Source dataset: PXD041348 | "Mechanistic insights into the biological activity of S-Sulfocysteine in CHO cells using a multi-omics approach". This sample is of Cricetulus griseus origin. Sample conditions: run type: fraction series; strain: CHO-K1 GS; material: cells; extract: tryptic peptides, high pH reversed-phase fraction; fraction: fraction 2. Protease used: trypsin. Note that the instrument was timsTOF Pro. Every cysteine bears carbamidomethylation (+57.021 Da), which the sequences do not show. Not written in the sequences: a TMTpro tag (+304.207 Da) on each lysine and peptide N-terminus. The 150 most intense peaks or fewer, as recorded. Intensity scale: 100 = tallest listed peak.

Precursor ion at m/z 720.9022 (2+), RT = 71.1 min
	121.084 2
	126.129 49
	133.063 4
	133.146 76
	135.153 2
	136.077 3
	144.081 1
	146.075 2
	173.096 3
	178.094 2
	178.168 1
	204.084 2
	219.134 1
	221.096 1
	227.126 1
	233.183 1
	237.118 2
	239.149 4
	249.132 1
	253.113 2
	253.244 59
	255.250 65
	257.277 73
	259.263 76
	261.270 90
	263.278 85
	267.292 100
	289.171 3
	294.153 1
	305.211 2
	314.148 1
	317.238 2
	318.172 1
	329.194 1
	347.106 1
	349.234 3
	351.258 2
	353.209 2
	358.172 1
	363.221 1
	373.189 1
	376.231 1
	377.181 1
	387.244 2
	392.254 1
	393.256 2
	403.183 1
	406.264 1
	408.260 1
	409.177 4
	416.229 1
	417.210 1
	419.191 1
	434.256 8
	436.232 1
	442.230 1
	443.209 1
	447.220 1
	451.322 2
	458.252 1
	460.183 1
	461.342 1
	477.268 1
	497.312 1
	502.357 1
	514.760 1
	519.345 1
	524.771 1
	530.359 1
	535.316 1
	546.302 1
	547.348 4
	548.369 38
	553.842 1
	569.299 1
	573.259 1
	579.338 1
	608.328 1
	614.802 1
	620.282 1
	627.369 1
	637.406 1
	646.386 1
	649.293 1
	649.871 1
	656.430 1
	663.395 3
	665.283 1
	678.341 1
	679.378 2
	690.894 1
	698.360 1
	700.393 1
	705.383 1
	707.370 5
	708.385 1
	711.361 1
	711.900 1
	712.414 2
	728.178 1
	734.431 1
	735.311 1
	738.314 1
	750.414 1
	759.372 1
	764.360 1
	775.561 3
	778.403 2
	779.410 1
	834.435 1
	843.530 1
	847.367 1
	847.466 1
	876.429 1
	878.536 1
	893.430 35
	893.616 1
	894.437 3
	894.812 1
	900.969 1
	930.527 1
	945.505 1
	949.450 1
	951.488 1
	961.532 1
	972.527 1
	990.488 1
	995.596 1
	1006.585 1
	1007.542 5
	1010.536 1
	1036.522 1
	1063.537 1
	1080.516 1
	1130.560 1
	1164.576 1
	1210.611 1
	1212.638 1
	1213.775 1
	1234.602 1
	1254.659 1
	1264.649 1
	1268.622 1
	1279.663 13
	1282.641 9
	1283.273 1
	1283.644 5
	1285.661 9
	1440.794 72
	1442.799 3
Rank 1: EICADPK
ID confidence: 90%
Mods: only the fixed ones
Calculated mass: 1439.7939 Da
Mass error: -2.8 ppm
Share of listed intensity explained: 31%
Bonds covered: 5 of 6
Precursor neutral mass: 1439.790 Da
Order taken from the database: I2-C3
Matched peaks: 451.322 y1+, 548.369 y2+, 663.395 y3+, 734.431 y4+, 1007.542 y6+, 434.256 b1+, 707.370 b3+, 778.403 b4+, 893.430 b5+, 990.488 b6+, 530.359 y2-H2O+, 406.264 a1+, 519.345 a2+, 679.378 a3+, 750.414 a4+, 711.900 precursor-H2O++, 1440.794 precursor+, 305.211 tag ion, 126.129 tag reporter, 133.146 tag reporter, 135.153 tag reporter, 779.410 b4+ iso1, 894.437 b5+ iso1